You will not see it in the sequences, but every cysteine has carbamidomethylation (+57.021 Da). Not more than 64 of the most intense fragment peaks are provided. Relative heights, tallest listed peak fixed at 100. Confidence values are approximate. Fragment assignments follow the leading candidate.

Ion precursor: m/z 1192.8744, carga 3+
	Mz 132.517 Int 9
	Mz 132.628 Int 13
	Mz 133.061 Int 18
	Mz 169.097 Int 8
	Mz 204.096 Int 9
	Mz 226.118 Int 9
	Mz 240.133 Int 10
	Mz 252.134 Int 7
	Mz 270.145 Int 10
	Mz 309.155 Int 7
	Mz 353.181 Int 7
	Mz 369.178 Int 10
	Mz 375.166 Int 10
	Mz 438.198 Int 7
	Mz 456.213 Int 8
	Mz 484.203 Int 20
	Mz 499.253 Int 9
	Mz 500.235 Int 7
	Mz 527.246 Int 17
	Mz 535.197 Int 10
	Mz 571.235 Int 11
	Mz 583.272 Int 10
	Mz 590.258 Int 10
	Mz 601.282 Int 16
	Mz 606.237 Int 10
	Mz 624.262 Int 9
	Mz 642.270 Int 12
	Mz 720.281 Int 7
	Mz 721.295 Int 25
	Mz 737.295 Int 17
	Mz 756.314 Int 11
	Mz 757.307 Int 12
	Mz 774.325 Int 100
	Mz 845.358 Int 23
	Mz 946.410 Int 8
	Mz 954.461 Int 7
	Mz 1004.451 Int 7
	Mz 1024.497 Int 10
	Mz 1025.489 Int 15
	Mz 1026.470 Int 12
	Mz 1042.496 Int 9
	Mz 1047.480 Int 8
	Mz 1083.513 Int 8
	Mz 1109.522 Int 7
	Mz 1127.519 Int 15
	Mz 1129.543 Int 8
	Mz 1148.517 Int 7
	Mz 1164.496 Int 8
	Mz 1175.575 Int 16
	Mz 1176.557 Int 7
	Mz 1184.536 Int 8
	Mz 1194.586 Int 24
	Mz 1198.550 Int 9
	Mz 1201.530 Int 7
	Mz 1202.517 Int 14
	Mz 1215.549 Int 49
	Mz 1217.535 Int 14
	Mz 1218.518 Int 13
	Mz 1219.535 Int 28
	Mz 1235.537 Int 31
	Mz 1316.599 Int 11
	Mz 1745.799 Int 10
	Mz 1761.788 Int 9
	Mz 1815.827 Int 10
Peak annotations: 133.06 y1+ | 169.10 internal-AP | 204.10 y2+ | 226.12 internal-PQ | 240.13 internal-AAP | 252.13 internal-PAT-H2O | 270.15 internal-PAT | 369.18 internal-EAPA | 375.17 internal-NPY | 484.20 internal-PAAED | 499.25 internal-PTGTAA | 500.24 internal-PATTE | 527.25 internal-PQTEA | 535.20 y5+ | 571.24 internal-PAAEDS | 590.26 b5+ | 601.28 internal-PATTET | 606.24 y6+ | 737.30 b6+ | 756.31 y8-H2O+ | 757.31 y8-NH3+ | 774.33 y8+ | 845.36 y9+ | 946.41 y10+ | 1164.50 b11+ | 1215.55 y13+ | 1217.54 b12-H2O+ | 1218.52 b12-NH3+ | 1235.54 b12+ | 1316.60 y14+ | 1761.79 b17+ | 1815.83 y19+
Possible peptides: {"TNPYNM[Oxidation]PTGTAAPQTEAPATTETPATTAPAAEDSAN": "90%"}
Modifications: oxidation on M6; Elemental formula: C148H230N40O61S; Calculated monoisotopic mass: 3575.5846 Da; Error: +4.7 ppm; Cleavages seen: 14 of 35; Observed mass: 3575.601 Da

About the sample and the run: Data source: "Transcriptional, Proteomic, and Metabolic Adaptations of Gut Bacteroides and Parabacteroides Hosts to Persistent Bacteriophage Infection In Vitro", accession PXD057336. The digest was prepared with trypsin. MS/MS on Orbitrap Exploris 480, fragmentation by HCD.